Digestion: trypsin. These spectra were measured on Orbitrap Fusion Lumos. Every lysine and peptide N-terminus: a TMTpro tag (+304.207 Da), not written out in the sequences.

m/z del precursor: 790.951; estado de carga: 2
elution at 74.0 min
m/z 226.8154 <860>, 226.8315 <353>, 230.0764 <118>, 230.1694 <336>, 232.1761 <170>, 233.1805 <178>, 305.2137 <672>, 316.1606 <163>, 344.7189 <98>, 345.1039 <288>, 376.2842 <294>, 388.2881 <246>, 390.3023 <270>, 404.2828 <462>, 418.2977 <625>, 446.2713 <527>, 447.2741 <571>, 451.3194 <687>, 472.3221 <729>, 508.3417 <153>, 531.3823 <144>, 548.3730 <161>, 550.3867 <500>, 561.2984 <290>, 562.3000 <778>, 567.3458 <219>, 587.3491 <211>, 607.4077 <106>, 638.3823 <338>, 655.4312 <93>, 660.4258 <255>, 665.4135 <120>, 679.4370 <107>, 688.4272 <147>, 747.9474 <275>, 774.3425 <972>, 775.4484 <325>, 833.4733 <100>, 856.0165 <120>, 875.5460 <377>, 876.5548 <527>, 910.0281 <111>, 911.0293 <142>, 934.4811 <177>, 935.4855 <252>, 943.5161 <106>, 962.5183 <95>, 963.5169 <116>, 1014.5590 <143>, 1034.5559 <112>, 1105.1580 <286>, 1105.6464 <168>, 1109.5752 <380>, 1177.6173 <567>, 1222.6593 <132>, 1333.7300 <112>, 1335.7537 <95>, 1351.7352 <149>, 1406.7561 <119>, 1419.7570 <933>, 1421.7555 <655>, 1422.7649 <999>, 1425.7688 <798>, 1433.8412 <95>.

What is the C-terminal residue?
The residue is arginine (R).

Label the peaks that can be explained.
305.2137 tag ion, 376.2842 a1+, 404.2828 b1+, 472.3221 y4+, 567.3458 b2+, 587.3491 y5+, 638.3823 b3+, 943.5161 y8+, 1014.5590 y9+, 1109.5752 b7+, 1177.6173 y10+, 1222.6593 b8+, 1335.7537 b9+

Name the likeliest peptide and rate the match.
VYALNEDLIAR
ID confidence: 99%

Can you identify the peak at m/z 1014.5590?
The peak at m/z 1014.5590 is assigned to y9+, which represents the last 9 residues (ALNEDLIAR), charge 1+.

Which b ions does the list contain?
b1, b2, b3, b7, b8 and b9.

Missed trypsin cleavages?
Zero.

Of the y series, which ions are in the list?
y4, y5, y8, y9 and y10.